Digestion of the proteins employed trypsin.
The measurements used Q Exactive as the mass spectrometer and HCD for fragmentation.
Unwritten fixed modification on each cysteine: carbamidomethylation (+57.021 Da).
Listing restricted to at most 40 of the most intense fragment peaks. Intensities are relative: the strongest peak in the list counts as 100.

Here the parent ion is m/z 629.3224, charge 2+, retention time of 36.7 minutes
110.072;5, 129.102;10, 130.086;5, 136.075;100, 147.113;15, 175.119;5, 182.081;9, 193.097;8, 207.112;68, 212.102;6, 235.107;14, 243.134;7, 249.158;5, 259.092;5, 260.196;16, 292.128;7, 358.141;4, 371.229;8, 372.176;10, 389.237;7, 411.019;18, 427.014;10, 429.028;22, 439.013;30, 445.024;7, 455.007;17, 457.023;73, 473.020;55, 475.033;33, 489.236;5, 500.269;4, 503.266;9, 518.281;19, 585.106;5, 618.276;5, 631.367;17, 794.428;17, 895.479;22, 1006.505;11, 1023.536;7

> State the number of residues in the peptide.
Residues: 10.

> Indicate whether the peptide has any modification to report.
No reportable modification.

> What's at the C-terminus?
Lysine, symbol K.

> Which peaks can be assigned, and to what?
{"129.102": "y1-18", "130.086": "y1-17", "136.075": "imm Y", "147.113": "y1", "207.112": "a2", "235.107": "b2", "243.134": "internal IE", "259.092": "internal EE", "260.196": "y2", "292.128": "internal YQ", "371.229": "y3-18", "372.176": "internal IEE", "389.237": "y3", "500.269": "y4-18", "503.266": "y8-18^2+", "518.281": "y4", "631.367": "y5", "794.428": "y6", "895.479": "y7", "1006.505": "y8-17", "1023.536": "y8"}

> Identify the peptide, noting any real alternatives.
AYQTYIEELK (confident)

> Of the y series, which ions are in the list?
y1, y2, y3, y4, y5, y6, y7 and y8.

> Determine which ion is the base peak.
The peak at m/z 136.075 comes from imm Y, that is, the immonium ion of tyrosine.

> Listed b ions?
b2.